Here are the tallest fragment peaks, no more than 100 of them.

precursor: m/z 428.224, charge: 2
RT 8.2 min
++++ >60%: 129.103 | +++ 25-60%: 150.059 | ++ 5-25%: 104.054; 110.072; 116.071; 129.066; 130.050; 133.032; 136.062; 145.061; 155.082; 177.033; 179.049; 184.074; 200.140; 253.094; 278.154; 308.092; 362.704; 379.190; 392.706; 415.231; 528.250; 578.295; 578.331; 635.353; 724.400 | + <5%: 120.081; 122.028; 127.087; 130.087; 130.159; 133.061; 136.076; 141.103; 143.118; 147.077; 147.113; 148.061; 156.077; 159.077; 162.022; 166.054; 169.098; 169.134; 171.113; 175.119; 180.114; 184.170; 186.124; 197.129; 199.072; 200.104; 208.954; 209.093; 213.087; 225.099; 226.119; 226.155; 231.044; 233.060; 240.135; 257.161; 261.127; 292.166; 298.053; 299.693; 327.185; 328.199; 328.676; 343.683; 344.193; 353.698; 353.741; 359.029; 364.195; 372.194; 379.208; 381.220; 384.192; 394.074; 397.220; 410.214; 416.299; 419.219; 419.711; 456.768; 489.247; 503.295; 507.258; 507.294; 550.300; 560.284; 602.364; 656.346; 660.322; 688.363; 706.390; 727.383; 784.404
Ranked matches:
#1 AGAKSYKM, probability 99%
Mods: none | Backbone bonds with an ion: 7 of 7 | From protein: Carbamoyl-phosphate synthase [ammonia], mitochondrial (Cps1, Q8C196) | Measured neutral mass: 854.433 Da | Stretches of unproven order: none
Peak identities: y1 150.059 | y2 278.154 | y4 528.250 | y5 656.346 | y5(2+) 328.676 | y6 727.383 | y6(2+) 364.195 | y7 784.404 | y7(2+) 392.706 | b2 129.066 | b3 200.104 | b4 328.199 | b5 415.231 | b6 578.295 | b7 706.390 | b7(2+) 353.698 | y2-NH3 261.127 | y7-NH3(2+) 384.192 | b5-H2O 397.220 | b6-H2O 560.284 | a6 550.300 | p-H2O(2+) 419.219 | p-NH3(2+) 419.711 | GAK internal 257.161 | GAKS internal 344.193 | KSYK internal 507.294 | imm(M) 104.054 | imm(Y) 136.076

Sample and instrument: The sample was prepared from Mus musculus. Conditions of this sample: material: liver; strain: C57BL/KS; genotype: Lepr db/+; health: lean control; time: age 15 weeks. The peptides were measured without protease digestion. Note that fragmentation was by HCD.